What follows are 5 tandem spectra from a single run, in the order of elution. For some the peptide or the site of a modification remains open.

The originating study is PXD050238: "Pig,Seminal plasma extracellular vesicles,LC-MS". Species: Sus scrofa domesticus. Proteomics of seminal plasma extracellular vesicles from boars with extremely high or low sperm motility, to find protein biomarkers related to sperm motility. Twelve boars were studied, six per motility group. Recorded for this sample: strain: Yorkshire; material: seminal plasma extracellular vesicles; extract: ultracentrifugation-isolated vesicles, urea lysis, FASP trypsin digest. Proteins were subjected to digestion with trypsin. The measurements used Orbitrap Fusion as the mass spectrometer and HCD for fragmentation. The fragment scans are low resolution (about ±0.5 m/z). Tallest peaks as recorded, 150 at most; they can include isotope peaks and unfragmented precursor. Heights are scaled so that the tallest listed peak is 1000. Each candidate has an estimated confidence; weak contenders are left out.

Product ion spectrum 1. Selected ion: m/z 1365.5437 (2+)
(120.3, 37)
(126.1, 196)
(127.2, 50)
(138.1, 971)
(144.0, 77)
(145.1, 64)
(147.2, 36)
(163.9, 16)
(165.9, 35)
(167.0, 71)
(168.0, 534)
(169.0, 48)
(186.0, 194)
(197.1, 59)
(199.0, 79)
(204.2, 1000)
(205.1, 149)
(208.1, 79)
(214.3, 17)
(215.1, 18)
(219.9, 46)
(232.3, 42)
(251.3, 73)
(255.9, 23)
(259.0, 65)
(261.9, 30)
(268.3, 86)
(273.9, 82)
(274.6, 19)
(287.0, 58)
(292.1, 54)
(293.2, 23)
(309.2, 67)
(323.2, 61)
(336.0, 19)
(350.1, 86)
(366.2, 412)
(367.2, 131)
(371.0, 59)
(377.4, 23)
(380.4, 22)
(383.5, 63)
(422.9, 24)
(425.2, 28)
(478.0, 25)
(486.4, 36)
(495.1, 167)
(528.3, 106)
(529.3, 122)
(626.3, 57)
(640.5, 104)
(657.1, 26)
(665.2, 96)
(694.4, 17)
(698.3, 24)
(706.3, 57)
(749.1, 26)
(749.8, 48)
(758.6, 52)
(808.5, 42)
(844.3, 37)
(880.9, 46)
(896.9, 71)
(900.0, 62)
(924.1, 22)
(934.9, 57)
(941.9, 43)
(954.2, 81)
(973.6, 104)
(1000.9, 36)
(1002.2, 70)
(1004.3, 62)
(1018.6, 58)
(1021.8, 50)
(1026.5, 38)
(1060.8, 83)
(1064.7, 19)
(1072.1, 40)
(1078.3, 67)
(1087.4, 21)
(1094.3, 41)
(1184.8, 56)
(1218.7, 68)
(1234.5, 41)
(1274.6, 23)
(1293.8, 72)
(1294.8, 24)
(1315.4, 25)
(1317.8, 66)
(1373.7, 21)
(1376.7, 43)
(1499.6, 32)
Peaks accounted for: none made
Possible peptides: no confident match

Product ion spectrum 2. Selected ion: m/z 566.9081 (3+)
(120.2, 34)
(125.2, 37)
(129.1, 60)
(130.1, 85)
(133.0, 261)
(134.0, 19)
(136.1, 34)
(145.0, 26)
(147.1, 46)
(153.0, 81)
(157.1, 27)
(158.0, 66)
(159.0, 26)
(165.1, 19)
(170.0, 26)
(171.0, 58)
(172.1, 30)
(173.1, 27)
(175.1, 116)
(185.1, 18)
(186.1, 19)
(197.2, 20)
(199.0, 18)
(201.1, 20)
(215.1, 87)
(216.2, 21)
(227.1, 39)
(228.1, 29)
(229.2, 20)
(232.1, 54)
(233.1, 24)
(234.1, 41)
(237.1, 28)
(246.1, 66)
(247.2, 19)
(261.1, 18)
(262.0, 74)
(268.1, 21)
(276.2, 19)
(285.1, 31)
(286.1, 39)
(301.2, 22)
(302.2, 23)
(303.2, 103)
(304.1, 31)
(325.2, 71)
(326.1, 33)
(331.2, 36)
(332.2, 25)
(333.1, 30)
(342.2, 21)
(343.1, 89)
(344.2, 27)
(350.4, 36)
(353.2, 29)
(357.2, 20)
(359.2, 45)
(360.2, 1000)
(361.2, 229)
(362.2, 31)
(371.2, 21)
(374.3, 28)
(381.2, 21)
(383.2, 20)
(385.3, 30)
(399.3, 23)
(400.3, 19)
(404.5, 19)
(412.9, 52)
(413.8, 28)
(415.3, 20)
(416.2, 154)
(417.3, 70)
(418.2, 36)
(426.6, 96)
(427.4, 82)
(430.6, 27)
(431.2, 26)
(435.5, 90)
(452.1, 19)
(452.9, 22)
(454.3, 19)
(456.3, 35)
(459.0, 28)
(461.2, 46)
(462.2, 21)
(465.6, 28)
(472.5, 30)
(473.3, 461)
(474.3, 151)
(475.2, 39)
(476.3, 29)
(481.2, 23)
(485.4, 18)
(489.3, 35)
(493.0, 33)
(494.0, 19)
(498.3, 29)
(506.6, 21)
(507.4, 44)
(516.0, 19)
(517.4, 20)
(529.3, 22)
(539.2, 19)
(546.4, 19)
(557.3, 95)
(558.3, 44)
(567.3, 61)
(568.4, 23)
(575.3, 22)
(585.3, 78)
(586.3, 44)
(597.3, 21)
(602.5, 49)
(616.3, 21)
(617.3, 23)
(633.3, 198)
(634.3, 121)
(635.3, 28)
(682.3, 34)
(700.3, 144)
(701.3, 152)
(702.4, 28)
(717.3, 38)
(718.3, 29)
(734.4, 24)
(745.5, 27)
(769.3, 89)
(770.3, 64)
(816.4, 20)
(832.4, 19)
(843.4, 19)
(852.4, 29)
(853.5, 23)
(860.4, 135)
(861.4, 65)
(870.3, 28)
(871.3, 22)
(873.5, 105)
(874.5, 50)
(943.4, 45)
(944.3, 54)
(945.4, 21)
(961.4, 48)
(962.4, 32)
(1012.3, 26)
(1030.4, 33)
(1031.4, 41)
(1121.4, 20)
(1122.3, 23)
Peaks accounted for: none made
Possible peptides: no peptide assigned

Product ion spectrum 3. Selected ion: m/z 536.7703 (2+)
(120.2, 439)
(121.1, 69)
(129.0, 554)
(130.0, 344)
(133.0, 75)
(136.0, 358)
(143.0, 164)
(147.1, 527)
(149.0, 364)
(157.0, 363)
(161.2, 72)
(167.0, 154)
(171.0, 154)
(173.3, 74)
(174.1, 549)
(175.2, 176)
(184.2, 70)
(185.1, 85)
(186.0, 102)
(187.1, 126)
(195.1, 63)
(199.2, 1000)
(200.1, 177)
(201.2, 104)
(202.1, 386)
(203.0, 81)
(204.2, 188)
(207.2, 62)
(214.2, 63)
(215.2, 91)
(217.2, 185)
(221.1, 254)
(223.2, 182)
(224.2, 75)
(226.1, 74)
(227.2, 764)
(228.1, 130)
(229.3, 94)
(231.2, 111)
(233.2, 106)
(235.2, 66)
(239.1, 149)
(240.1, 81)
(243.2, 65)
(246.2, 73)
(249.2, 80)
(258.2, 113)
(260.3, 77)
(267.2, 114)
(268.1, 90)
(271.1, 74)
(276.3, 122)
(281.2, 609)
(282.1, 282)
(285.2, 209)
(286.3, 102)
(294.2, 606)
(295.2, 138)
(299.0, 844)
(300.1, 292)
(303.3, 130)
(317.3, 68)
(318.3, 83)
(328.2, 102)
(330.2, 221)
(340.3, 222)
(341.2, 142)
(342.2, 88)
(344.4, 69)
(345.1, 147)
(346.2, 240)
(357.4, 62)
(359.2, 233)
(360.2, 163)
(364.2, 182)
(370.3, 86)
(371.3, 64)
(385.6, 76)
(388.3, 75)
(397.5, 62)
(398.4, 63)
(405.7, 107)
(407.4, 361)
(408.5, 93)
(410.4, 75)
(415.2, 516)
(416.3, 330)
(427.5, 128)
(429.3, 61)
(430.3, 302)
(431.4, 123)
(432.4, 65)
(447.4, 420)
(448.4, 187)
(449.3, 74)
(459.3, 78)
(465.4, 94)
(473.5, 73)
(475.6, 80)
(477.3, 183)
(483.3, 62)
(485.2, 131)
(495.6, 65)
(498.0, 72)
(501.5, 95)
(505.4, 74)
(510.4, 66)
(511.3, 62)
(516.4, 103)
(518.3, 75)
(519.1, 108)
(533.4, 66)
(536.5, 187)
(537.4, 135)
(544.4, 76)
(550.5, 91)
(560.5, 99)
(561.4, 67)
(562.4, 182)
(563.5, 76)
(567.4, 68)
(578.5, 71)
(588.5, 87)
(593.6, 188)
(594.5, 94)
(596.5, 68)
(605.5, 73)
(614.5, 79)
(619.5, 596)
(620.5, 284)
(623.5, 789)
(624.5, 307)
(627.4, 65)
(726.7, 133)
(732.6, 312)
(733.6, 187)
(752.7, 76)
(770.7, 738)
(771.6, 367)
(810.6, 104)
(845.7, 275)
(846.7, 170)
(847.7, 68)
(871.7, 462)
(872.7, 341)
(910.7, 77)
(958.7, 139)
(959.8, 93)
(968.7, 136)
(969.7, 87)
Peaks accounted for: y1 (147.1), y2 (294.2), y3 (407.4), y5 (623.5), y6 (770.7), y7 (871.7), y8 (958.7), b2 (202.1), b3 (303.3), y2-H2O (276.3), y4-H2O (518.3), y5-H2O (605.5), b2-H2O (184.2), b2-NH3 (185.1), b3-H2O (285.2), a2 (174.1), imm(F) (120.2), y3 iso1 (408.5), y5 iso1 (624.5), y6 iso1 (771.6), y8 iso1 (959.8)
Possible peptides:
1. NSTFSELFK [probable, 95%]

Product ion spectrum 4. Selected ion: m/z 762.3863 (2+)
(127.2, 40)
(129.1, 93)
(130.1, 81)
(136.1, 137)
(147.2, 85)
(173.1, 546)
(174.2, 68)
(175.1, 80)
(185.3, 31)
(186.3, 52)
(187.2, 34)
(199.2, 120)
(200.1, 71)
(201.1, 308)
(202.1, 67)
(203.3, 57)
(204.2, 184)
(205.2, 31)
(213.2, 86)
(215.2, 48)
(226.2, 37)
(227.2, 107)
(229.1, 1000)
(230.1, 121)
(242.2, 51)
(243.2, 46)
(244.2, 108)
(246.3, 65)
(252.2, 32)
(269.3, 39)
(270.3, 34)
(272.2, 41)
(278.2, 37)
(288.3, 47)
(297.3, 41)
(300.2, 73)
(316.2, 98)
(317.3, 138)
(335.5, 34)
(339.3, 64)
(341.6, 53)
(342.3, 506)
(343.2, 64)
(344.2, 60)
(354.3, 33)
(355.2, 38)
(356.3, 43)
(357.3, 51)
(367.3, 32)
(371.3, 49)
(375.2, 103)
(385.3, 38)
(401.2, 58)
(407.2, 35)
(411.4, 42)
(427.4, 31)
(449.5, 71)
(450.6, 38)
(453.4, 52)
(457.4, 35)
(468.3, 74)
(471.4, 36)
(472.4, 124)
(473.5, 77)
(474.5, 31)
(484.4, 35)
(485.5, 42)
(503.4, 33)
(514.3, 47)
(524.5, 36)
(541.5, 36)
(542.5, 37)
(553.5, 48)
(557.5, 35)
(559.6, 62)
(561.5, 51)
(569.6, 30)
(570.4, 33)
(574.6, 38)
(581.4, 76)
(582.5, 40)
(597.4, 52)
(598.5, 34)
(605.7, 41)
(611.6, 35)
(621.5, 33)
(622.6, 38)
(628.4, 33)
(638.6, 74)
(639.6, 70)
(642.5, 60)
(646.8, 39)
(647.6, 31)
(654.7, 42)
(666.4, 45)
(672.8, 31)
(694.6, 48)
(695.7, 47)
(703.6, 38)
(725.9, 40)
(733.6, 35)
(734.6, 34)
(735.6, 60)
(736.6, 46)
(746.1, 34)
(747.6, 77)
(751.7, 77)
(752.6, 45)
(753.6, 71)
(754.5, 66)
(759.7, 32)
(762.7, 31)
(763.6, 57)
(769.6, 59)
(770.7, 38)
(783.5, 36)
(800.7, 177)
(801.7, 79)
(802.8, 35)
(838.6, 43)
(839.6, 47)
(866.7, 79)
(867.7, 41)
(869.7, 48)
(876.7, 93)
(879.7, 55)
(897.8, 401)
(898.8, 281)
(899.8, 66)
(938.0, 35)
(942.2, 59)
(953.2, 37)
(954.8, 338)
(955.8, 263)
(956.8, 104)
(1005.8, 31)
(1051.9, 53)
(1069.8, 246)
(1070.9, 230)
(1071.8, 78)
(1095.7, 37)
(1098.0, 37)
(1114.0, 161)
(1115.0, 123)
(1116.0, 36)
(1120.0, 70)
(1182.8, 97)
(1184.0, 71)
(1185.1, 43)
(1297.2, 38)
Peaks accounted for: none made
Possible peptides: no reliable match

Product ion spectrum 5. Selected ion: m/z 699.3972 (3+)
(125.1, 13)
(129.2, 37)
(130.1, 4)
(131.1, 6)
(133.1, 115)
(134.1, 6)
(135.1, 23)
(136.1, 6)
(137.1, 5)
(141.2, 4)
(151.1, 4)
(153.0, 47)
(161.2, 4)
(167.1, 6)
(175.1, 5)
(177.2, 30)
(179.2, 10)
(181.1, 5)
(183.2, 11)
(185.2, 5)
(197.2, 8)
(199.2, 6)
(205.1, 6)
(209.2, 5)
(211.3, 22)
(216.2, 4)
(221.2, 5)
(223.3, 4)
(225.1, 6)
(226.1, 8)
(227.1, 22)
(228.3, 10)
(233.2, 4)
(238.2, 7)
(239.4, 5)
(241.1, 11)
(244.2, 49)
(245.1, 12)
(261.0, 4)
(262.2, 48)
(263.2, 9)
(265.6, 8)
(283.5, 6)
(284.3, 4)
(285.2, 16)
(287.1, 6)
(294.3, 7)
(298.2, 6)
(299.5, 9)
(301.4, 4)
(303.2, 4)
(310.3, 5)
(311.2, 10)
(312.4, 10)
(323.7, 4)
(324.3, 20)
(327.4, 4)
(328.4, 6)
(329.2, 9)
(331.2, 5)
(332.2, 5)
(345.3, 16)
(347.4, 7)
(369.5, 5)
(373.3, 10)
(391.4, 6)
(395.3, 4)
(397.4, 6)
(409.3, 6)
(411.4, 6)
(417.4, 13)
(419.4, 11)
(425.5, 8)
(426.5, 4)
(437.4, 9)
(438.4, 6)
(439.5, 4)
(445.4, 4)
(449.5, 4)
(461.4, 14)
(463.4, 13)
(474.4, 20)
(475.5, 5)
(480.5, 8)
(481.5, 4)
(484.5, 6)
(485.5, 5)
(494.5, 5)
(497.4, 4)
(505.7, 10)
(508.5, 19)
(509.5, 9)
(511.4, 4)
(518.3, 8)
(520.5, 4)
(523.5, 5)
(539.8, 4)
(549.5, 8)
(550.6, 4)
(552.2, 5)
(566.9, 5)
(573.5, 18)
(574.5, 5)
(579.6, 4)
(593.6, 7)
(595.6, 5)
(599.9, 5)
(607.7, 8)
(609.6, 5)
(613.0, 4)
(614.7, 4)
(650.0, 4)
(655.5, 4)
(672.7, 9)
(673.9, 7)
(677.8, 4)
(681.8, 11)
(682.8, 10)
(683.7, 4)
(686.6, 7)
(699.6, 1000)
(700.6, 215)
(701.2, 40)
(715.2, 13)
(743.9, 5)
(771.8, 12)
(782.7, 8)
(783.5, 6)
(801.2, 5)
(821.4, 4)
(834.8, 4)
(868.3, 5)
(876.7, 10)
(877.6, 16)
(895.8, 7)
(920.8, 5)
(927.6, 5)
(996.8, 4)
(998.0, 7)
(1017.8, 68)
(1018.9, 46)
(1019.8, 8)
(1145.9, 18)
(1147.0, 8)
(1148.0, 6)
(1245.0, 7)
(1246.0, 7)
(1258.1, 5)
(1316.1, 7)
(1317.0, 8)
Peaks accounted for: y2 (262.2), y4 (474.4), y5 (573.5), y6 (686.6), y7++ (417.4), y8 (920.8), y9 (1017.8), y10 (1145.9), y11 (1245.0), y13++ (715.2), y14++ (771.8), y16++ (876.7), b2 (244.2), b3 (345.3), b2-NH3 (227.1), y4 iso1 (475.5), y5 iso1 (574.5), y9 iso1 (1018.9), y10 iso1 (1147.0), y11 iso1 (1246.0)
Possible peptides:
1. DQTPLILAVKPSFLVPDSR [confident, 99%]